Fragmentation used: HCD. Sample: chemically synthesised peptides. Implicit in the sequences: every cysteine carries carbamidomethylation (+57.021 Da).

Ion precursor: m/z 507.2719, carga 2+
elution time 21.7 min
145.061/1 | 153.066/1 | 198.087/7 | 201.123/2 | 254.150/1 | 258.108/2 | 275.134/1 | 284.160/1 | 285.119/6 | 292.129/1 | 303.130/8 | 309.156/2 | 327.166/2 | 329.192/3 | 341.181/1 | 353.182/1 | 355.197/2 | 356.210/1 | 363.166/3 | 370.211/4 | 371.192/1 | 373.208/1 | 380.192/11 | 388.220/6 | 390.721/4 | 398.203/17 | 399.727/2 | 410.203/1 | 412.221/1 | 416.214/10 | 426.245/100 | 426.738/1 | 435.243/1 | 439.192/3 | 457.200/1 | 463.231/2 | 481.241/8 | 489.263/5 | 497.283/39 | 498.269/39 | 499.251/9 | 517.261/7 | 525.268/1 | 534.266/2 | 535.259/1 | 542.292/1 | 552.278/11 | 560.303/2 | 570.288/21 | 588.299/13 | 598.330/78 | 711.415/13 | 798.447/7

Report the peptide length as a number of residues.
The peptide is 11 residues long.

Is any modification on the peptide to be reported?
No modifications to list.

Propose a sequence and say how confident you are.
GSASLTAPPGR
Match probability: 99%

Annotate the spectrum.
329.192 (y3) | 426.245 (y4) | 497.283 (y5) | 598.330 (y6) | 711.415 (y7) | 356.210 (y7(2+)) | 798.447 (y8) | 399.727 (y8(2+)) | 435.243 (y9(2+)) | 145.061 (b2) | 303.130 (b4) | 416.214 (b5) | 517.261 (b6) | 588.299 (b7) | 390.721 (y8-18(2+)) | 198.087 (b3-18) | 285.119 (b4-18) | 398.203 (b5-18) | 499.251 (b6-18) | 570.288 (b7-18) | 275.134 (a4) | 388.220 (a5) | 489.263 (a6) | 560.303 (a7) | 498.269 (parent-18(2+)) | 201.123 (internal-SL) | 373.208 (internal-ASLT)

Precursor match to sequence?
A theoretical m/z of 507.2724 puts the error at -0.9 ppm.

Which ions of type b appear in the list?
b2, b4, b5, b6 and b7.

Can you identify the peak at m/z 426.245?
At m/z 426.245: y4, corresponding to the last 4 residues (PPGR), charge 1+.

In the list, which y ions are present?
y3, y4, y5, y6, y7, y8 and y9.